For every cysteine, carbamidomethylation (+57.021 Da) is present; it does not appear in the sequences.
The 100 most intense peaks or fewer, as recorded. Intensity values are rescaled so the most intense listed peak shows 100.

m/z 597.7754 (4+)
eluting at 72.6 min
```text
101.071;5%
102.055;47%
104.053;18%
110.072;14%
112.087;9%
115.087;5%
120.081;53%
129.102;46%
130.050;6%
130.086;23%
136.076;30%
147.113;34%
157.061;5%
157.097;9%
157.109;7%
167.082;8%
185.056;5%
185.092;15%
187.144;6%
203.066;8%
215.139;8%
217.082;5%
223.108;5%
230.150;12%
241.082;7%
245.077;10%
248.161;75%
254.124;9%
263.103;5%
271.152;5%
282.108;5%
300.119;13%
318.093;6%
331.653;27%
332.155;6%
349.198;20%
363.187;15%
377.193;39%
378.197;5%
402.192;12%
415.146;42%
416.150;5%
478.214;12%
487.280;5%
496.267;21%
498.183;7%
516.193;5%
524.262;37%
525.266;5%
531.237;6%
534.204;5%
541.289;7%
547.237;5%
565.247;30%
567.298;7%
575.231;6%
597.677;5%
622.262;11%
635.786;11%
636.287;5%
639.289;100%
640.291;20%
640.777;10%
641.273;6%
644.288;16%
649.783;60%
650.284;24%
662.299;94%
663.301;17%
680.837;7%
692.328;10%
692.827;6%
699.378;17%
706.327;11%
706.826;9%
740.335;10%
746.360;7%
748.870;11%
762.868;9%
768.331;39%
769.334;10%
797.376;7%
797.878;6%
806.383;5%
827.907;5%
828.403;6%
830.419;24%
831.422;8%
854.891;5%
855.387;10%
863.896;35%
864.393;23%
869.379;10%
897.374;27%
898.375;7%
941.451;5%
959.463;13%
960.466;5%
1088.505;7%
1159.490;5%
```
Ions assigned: 147.113 -> y1 +K, 248.161 -> y2 +T, 363.187 -> y3 +D, 478.214 -> y4 +D, 565.247 -> y5 +S, 662.299 -> y6 +P, 331.653 -> y6^2, 680.837 -> y12^2, 746.360 -> y13^2 +M, 377.193 -> b3 +RGY, 524.262 -> b4 +F, 639.289 -> b5 +D, 768.331 -> b6 +E, 897.374 -> b7 +E, 649.783 -> b10^2 +MNR, 706.327 -> b11^2 +I, 762.868 -> b12^2 +L, 806.383 -> b13^2 +S, 863.896 -> b14^2 +D, 129.102 -> y1-18, 130.086 -> y1-17, 230.150 -> y2-18, 547.237 -> y5-18, 644.288 -> y6-18, 254.124 -> b4-17^2, 622.262 -> b5-17, 640.777 -> b10-18^2, 797.376 -> b13-18^2, 854.891 -> b14-18^2, 855.387 -> b14-17^2, 349.198 -> a3, 496.267 -> a4, 740.335 -> a6, 869.379 -> a7, 157.097 -> internal PS-28, 167.082 -> internal PS-18, 185.056 -> internal SD-18, 185.092 -> internal PS, 203.066 -> internal SD, 217.082 -> internal DT, 245.077 -> internal DE, 263.103 -> internal FD, 271.152 -> internal NR, 282.108 -> internal SDP-18, 300.119 -> internal SDP, 318.093 -> internal SDD, 402.192 -> internal MNR, 415.146 -> internal DPSD, 516.193 -> internal PSDDT, 531.237 -> internal EMNR, 102.055 -> imm. E, 104.053 -> imm. M, 112.087 -> imm. R-17, 120.081 -> imm. F, 136.076 -> imm. Y, 332.155 -> y6^2 iso1, 378.197 -> b3 iso1, 416.150 -> internal DPSD iso1, 525.266 -> b4 iso1, 640.291 -> b5 iso1, 641.273 -> b10-18^2 iso1, 650.284 -> b10^2 iso1, 663.301 -> y6 iso1, 706.826 -> b11^2 iso1, 769.334 -> b6 iso1, 797.878 -> b13-18^2 iso1, 864.393 -> b14^2 iso1, 898.375 -> b7 iso1
Leading candidate: RGYFDEEMNRILSDPSDDTK 99%
Modified residues: none; Formula: C100H154N28O38S; Theoretical neutral mass: 2387.0700 Da; Error: +1.1 ppm; Matched intensity: 84%; Backbone bonds with an ion: 16 of 19; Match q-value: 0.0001; Order taken from the database: R1-Y3, N9-R10

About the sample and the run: The sample comes from Mus musculus. Epithelial cells were lysed in boiling SDS buffer, digested with LysC by FASP and fractionated by SAX into pH fractions. Mucus samples were prepared by FASP with guanidinium chloride. Analysis was by nanoLC-MS/MS on a Q Exactive. The sample: fraction: SAX fraction pH 3. Which fragmentation method? HCD.